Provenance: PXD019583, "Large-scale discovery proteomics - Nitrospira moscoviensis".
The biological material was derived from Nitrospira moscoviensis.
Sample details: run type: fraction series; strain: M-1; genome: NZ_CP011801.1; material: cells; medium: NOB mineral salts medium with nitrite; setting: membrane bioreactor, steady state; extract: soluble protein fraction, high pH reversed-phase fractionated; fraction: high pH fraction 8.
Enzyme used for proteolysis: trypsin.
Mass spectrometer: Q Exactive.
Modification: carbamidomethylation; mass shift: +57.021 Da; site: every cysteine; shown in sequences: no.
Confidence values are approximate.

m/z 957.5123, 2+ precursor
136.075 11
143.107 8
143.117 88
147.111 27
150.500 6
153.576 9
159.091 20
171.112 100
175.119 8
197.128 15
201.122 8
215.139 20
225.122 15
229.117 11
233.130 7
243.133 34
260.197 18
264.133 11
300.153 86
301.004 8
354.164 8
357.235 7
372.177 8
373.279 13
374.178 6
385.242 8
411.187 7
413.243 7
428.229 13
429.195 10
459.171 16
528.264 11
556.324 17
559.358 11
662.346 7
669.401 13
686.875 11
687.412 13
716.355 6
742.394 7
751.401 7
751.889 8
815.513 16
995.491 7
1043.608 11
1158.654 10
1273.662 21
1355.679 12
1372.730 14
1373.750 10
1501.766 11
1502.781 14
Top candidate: GIEIEVDDEVKQWLIK
Confidence: 99%
Close rivals: -
Elemental formula: C87H140N20O28
Precursor error: -2.4 ppm
Intensity explained: 79%
Cleavages seen: 13 of 15
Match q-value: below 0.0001
Species: Nitrospira moscoviensis
Precursor neutral mass: 1913.010 Da
Assignments: 143.117 is a2, 147.111 is y1, 159.091 is immonium W, 171.112 is b2, 201.122 is internal EV-CO, 215.139 is internal IE-CO, 225.122 is internal IE-H2O, 229.117 is internal EV, 243.133 is internal IE, 260.197 is y2, 300.153 is b3, 354.164 is internal EIE-H2O, 372.177 is internal EIE, 373.279 is y3, 385.242 is a4, 413.243 is b4, 428.229 is internal QWL, 459.171 is internal EVDD, 556.324 is internal KQWL, 559.358 is y4, 686.875 is y11²⁺, 687.412 is y5, 742.394 is y12-H2O²⁺, 751.401 is y12²⁺, 815.513 is y6, 1043.608 is y8, 1158.654 is y9, 1273.662 is y10, 1355.679 is b12, 1372.730 is y11, 1501.766 is y12, 1502.781 is y12 M+1